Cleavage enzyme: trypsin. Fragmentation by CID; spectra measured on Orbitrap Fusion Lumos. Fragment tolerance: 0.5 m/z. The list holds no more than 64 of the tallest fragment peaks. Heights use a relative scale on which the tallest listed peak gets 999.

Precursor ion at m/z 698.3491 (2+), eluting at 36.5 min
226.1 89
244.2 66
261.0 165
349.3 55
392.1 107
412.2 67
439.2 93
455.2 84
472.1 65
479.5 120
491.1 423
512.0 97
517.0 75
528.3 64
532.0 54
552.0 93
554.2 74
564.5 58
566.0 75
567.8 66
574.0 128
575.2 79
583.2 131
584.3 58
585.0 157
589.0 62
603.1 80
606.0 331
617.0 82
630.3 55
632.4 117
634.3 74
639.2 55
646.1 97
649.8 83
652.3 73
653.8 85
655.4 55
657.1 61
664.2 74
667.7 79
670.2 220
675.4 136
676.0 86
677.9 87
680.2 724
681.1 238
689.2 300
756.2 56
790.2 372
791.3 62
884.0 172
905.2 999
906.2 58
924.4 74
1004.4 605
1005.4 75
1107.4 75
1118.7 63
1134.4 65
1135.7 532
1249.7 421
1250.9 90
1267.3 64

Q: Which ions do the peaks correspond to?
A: 261.0 y2, 392.1 y3, 491.1 y4, 606.0 y5, 884.0 y7, 512.0 b4, 675.4 b5, 790.2 b6, 905.2 b7, 1004.4 b8, 1135.7 b9, 1249.7 b10, 589.0 y5-NH3, 657.1 b5-H2O, 1107.4 a9, 689.2 precursor-H2O 2+, 791.3 b6 13C, 906.2 b7 13C, 1005.4 b8 13C, 1250.9 b10 13C

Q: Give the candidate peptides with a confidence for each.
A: RLLEYDDVMNK
Match confidence: very high, 99%

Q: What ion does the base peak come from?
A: Ion b7 is the peak at m/z 905.2: the first 7 residues (RLLEYDD), charge 1+.